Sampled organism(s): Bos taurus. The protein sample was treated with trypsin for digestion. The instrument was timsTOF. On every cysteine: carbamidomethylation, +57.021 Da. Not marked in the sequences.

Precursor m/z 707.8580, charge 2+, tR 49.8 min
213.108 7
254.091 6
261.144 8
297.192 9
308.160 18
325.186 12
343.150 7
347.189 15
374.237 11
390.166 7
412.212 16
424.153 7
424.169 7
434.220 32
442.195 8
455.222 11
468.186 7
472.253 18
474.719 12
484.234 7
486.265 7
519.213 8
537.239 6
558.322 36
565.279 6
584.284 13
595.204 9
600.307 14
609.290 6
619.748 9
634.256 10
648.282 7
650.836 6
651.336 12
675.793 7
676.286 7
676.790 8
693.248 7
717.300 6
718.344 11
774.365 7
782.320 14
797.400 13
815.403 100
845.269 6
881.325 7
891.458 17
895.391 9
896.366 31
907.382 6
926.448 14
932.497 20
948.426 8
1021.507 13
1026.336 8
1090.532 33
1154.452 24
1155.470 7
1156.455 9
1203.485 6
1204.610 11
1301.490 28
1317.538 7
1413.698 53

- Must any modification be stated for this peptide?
  No, nothing to report.

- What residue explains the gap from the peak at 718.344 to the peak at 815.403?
  The gap amounts to 97.059; the matching residue is proline (P) at residue mass 97.053.

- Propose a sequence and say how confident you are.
  * NPLFQPCPSLNK - very strong, 99%

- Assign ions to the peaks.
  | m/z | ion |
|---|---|
| 297.19 | a3 |
| 308.16 | b3-NH3 |
| 325.19 | b3 |
| 374.24 | y3 |
| 455.22 | b4-NH3 |
| 472.25 | b4 |
| 486.27 | int PLFQ |
| 558.32 | y5 |
| 600.31 | b5 |
| 650.84 | y11²⁺ |
| 718.34 | y6 |
| 797.40 | y7-H2O |
| 815.40 | y7 |
| 1090.53 | y9 |

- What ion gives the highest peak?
  You are looking at y7 at m/z 815.403, which corresponds to the last 7 residues (PCPSLNK), charge 1+.

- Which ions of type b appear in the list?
  b3, b4 and b5.

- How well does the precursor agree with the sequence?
  Computed m/z 707.8610, giving -4.3 ppm error.

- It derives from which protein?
  Hydroxyacyl-coenzyme A dehydrogenase, mitochondrial (HADH, F1N338), residues 284 to 295; it is shared, with other genes numbering 1.